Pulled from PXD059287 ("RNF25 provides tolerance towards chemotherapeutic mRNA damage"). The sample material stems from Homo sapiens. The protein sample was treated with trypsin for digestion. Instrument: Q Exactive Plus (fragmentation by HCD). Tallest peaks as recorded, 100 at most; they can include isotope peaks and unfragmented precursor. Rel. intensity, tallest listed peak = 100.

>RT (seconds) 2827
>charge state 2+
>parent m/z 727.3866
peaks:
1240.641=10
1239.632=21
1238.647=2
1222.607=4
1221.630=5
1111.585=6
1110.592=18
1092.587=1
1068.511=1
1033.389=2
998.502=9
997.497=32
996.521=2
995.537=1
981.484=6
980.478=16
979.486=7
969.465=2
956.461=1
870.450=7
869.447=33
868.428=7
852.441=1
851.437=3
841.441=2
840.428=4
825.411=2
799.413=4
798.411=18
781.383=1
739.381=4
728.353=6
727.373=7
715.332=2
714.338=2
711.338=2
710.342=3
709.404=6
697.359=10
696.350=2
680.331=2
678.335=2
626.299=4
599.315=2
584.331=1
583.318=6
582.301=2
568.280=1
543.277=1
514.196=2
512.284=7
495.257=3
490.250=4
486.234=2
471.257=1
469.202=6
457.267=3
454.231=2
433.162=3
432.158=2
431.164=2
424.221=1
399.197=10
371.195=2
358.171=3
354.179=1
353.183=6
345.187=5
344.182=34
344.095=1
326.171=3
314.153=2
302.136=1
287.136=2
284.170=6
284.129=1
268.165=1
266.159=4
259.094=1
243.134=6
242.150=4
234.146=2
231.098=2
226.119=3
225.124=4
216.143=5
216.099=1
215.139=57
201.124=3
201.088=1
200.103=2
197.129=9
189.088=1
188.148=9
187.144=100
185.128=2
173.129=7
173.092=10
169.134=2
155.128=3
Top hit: TIEIQATNALDEK(+8) (99%)
Chemical formula: C55[13C]6H104N14[15N]2O24
Intensity explained: 79%
Bonds covered: 11 of 12
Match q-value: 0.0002
Protein: Leucine zipper transcription factor-like protein 1 (LZTFL1, Q9NQ48)
Location: 170-182
Protein's organism: Homo sapiens
Residues whose order the peaks leave open: T1-I2
Peaks accounted for: [(155.13, "y1"), (173.09, "internal AT"), (185.13, "internal AL"), (187.14, "a2"), (188.15, "a2+i"), (197.13, "b2-H2O"), (200.10, "internal QA"), (215.14, "b2"), (216.10, "internal TN"), (216.14, "b2+i"), (225.12, "internal IE-H2O"), (242.15, "internal IQ"), (243.13, "internal IE"), (266.16, "y2-H2O"), (284.17, "y2"), (287.14, "internal ATN"), (326.17, "b3-H2O"), (344.18, "b3"), (345.19, "b3+i"), (353.18, "internal EIQ-H2O"), (358.17, "internal ATNA"), (371.20, "internal EIQ"), (399.20, "y3"), (457.27, "b4"), (490.25, "y9-H2O^2"), (495.26, "y4-NH3"), (512.28, "y4"), (583.32, "y5"), (680.33, "y6-NH3"), (697.36, "y6"), (781.38, "y7-NH3"), (798.41, "y7"), (799.41, "y7+i"), (851.44, "y8-H2O"), (852.44, "y8-H2O+i"), (869.45, "y8"), (870.45, "y8+i"), (979.49, "y9-H2O"), (980.48, "y9-NH3"), (981.48, "y9-NH3+i"), (997.50, "y9"), (998.50, "y9+i"), (1092.59, "y10-H2O"), (1110.59, "y10"), (1221.63, "y11-H2O"), (1222.61, "y11-NH3"), (1239.63, "y11"), (1240.64, "y11+i")]